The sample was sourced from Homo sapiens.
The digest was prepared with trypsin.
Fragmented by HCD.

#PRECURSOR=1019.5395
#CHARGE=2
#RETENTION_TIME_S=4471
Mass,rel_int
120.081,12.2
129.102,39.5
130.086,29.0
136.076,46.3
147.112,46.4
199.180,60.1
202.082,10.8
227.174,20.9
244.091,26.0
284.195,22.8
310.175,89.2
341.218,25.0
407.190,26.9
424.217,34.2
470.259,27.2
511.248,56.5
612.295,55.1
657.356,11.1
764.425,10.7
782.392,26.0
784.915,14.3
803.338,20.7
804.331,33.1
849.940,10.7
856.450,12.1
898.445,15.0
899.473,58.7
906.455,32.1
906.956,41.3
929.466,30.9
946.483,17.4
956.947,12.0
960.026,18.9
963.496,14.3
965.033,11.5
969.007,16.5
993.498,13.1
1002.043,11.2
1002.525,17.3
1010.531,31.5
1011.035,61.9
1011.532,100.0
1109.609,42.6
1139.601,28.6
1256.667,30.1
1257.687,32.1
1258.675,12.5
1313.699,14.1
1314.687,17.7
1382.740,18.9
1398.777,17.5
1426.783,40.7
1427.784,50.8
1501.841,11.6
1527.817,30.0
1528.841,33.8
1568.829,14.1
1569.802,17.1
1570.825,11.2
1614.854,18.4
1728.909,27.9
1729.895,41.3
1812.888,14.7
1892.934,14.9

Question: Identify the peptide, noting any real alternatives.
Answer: {"LINEWSRPIFGLTSNYK": "confident, 99%"}

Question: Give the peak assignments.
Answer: precursor-NH3 2+ M+1 at 1011.532 | y2 at 310.175 | precursor-NH3 2+ at 1011.035 | a2 at 199.180 | b7 at 899.473 | y4 at 511.248 | y5 at 612.295 | b12 M+1 at 1427.784 | y1 at 147.112 | Y immonium at 136.076 | b9 at 1109.609 | y15 2+ M+1 at 906.956 | b12 at 1426.783 | y1-H2O at 129.102 | y3 at 424.217 | y15 2+ at 906.455 | precursor-H2O 2+ at 1010.531 | y8 at 929.466 | b10 at 1256.667 | b13 at 1527.817 | y1-NH3 at 130.086 | y10 at 1139.601 | b15 at 1728.909 | b4 at 470.259 | y3-NH3 at 407.190 | internal NE at 244.091 | y7 at 782.392 | b3 at 341.218 | b2 at 227.174 | y12 at 1382.740 | b14 at 1614.854 | a12 at 1398.777 | b16 2+ at 946.483 | y13 2+ at 784.915 | y13 at 1568.829 | b11 at 1313.699 | F immonium at 120.081 | b15-NH3 2+ at 856.450 | b11 2+ at 657.356 | internal SN at 202.082 | b13 2+ at 764.425

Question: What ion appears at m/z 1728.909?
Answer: The peak at m/z 1728.909 is the ion b15, which here means the first 15 residues (LINEWSRPIFGLTSN), charge 1+.

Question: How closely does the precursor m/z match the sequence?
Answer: Error -1.9 ppm vs. calculated m/z 1019.5415.

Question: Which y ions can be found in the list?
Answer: y1, y2, y3, y4, y5, y7, y8, y10, y12, y13 and y15.

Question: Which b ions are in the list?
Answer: b2, b3, b4, b7, b9, b10, b11, b12, b13, b14, b15 and b16.